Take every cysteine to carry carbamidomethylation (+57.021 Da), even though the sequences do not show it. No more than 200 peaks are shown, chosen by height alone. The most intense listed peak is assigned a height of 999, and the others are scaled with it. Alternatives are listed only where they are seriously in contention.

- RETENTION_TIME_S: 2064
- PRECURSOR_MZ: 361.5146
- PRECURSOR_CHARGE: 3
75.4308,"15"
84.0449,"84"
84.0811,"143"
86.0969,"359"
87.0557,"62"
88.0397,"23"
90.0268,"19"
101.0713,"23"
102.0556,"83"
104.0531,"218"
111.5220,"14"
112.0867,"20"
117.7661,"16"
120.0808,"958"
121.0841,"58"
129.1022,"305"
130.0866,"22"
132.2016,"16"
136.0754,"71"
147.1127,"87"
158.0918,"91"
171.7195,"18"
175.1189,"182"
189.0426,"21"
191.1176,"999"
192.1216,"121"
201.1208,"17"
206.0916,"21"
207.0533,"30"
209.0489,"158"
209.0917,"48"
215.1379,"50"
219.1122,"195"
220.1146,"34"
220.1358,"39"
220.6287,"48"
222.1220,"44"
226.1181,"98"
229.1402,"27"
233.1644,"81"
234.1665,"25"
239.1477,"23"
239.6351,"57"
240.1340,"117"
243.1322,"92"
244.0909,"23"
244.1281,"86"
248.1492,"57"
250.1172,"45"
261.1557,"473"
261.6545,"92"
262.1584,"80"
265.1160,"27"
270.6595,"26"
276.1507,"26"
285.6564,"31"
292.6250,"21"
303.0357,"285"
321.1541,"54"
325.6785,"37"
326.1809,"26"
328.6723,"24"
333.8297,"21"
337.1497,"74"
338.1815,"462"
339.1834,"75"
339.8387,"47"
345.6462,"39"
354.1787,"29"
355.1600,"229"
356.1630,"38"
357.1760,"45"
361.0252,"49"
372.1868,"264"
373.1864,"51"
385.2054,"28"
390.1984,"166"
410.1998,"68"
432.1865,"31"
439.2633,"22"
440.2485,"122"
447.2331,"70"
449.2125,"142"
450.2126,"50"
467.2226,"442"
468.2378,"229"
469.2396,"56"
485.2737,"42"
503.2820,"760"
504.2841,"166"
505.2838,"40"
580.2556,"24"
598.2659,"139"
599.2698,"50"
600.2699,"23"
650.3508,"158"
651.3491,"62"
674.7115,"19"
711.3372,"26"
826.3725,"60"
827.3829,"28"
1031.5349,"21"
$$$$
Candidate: QKDIMEYR
Conf.: 99%
Theoretical neutral mass: 1081.5226 Da | Precursor error: -0.6 ppm | Bonds covered: 6 of 7 | Protein match: Succinate--CoA ligase [ADP-forming] subunit beta (sucC, A0ABN3Z9V8) | Species: Bacillus atrophaeus
Peak labels:
ion	m/z
b(2)-H2O(2+)	120.0808
y(2)	338.1815
y(3)	467.2226
imm(L/I)	86.0969
b(3)	372.1868
b(3)-NH3	355.1600
b(4)-NH3	468.2378
imm(M)	104.0531
y(1)	175.1189
imm(K-NH3)	84.0811
y(3)-H2O	449.2125
y(4)	598.2659
b(2)-NH3	240.1340
y(1)-NH3	158.0918
KD internal	244.1281
imm(E-H2O)	84.0449
imm(E)	102.0556
y(2)+i	339.1834
imm(Y)	136.0754
y(6)	826.3725
b(4)-NH3+i	469.2396
y(2)-NH3	321.1541
b(3)+i	373.1864
y(4)+i	599.2698
y(3)-H2O+i	450.2126
b(4)	485.2737
b(3)-NH3+i	356.1630
b(3)-H2O	354.1787
y(6)+i	827.3829
y(5)	711.3372
y(4)-H2O	580.2556
imm(D)	88.0397
b(2)-H2O	239.1477
a(1)	101.0713
y(4)+2i	600.2699
imm(R-NH3)	112.0867

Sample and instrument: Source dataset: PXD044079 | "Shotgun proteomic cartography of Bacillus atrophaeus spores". The sample under study is from Bacillus atrophaeus ATCC 9372. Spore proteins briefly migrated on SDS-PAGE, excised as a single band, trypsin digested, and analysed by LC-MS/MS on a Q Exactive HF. The sample: strain: ATCC 9372; material: spores; extract: SDS-PAGE single band, trypsin digest. Proteolysis was carried out with trypsin. The instrument was Q Exactive HF.